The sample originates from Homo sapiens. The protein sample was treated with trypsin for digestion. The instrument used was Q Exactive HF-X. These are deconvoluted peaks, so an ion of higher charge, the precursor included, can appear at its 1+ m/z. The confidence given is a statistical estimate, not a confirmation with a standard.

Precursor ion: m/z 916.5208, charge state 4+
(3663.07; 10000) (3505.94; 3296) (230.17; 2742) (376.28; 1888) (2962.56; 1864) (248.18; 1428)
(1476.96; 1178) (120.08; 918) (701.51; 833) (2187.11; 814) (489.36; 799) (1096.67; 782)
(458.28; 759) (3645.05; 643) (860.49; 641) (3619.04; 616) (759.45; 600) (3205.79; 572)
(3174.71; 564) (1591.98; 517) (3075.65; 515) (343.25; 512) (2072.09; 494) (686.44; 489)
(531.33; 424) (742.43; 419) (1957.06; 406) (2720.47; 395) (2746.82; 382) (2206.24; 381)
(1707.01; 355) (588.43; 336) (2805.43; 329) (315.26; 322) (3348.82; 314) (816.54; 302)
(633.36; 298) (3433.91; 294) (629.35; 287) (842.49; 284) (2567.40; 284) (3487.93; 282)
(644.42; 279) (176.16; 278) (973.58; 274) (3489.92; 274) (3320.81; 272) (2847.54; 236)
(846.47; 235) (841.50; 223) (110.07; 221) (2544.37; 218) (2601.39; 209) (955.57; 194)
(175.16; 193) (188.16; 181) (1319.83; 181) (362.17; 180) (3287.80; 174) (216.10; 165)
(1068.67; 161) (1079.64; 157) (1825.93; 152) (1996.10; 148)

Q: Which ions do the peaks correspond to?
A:
120.08 → imm F
230.17 → intact tag
315.26 → a1
343.25 → b1
362.17 → int. PYT
376.28 → y1
458.28 → b2
489.36 → y2
531.33 → y10+++
588.43 → y3
629.35 → b4
701.51 → y4
742.43 → b5
816.54 → y5
841.50 → b6
1068.67 → a8
1079.64 → b8-NH3
1096.67 → b8
1476.96 → y9
1591.98 → y10
1707.01 → y11
1957.06 → b16
1996.10 → y14
2072.09 → b17
2187.11 → b18
2206.24 → y16
2544.37 → b19
2567.40 → y19
2601.39 → b20
2847.54 → b22
2962.56 → b23
3075.65 → b24
3174.71 → b25
3205.79 → y25
3287.80 → b26
3320.81 → y26
3663.07 → prec

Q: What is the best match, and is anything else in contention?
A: [TMT6plex]-IDGNLVVRPYTPISSDDDK[TMT6plex]GFVDLVIK[TMT6plex]
ID confidence: 99%

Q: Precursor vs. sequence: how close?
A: Referenced to the computed m/z of 916.5208, the error is 0.0 ppm.